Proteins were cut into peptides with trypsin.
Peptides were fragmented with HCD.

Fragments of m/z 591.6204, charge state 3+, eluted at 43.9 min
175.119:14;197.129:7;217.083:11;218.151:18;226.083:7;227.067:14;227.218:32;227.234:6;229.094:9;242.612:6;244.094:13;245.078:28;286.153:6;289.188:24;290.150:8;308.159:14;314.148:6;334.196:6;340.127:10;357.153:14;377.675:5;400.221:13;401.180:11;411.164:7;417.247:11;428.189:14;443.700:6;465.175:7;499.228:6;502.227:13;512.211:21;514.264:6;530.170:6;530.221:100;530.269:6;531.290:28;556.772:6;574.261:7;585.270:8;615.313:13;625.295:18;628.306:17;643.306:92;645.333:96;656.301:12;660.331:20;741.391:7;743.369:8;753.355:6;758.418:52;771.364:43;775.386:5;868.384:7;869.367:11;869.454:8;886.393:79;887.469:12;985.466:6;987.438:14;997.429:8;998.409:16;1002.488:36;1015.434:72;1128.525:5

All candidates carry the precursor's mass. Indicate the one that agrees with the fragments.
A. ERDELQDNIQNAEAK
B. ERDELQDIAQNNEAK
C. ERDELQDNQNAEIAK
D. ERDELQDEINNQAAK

Answer: D
Compare the matched b and y ions: 11 for A, 10 for B, 10 for C and 16 for D.

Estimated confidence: 99%
Matched peaks: 530.221 b4, 645.333 y6, 643.306 b5, 886.393 b7, 1015.434 b8, 758.418 y7, 771.364 b6, 1002.488 y9, 531.290 y5, 245.078 internal DE, 289.188 y3, 512.211 b4-18, 218.151 y2, 625.295 b5-18, 628.306 y6-17, 998.409 b8-17, 987.438 a8, 428.189 internal NNQA, 227.067 internal DE-18, 357.153 internal NNQ, 615.313 a5, 244.094 internal QD, 400.221 y4-17, 502.227 a4, 401.180 b3, 869.367 b7-17, 417.247 y4, 217.083 internal DE-28, 229.094 internal NN, 743.369 a6, 997.429 b8-18, 869.454 y8-18, 741.391 y7-17, 868.384 b7-18, 753.355 b6-18, 985.466 y9-17, 314.148 internal NQA, 556.772 y10-18(2+), 514.264 y5-17, 286.153 b2, 443.700 b7(2+), 1128.525 b9, 377.675 b6-17(2+)